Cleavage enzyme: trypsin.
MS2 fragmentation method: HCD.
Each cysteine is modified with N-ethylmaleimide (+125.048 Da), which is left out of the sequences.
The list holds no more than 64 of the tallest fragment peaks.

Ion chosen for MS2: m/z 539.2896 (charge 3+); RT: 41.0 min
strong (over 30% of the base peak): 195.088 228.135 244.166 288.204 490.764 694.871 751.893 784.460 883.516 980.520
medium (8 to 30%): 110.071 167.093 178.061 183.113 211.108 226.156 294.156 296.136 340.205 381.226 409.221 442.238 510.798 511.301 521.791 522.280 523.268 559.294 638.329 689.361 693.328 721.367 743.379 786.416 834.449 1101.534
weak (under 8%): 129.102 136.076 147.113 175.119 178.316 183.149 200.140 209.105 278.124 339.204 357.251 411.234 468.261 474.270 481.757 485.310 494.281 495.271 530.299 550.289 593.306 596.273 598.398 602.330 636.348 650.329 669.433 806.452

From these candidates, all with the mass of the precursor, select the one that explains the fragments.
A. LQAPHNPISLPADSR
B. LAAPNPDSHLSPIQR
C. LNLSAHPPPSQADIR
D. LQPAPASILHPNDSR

Best fit: C

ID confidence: very strong
Interpreted peaks: {"imm. H": 110.071, "y1": 175.119, "a2": 200.140, "internal AH": 209.105, "b2-NH3": 211.108, "b2": 228.135, "internal SAH-H2O": 278.124, "y2": 288.204, "internal SAH": 296.136, "internal LSAH": 409.221, "y8++": 442.238, "y4": 474.270, "y9-H2O++": 481.757, "y9++": 490.764, "y10-H2O++": 550.289, "y10++": 559.294, "internal PPSQAD": 596.273, "y5": 602.330, "b6": 636.348, "y12++": 638.329, "y6": 689.361, "y13++": 694.871, "y14-NH3++": 743.379, "y14++": 751.893, "y7": 786.416, "y9": 980.520}